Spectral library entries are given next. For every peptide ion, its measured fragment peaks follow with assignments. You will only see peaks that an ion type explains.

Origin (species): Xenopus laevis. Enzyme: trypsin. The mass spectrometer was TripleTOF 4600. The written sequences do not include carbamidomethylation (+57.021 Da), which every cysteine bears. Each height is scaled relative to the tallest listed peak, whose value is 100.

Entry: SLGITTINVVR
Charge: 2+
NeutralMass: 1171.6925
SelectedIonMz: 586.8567
peakList:
  201.124: 12  # b2
  257.162: 4  # y2-17
  258.147: 22  # b3
  371.235: 6  # b4
  470.264: 5  # y4-17
  487.298: 13  # y4
  600.383: 12  # y5
  701.434: 26  # y6
  802.486: 100  # y7
  954.584: 3  # y9-18
  972.591: 69  # y9
Confidence: secure, 99%

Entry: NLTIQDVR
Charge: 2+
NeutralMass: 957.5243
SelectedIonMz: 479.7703
peakList:
  274.184: 32  # y2
  389.219: 4  # y3
  517.274: 16  # y4
  630.356: 7  # y5
  731.407: 100  # y6
  958.532: 7  # p
Confidence: secure, 99%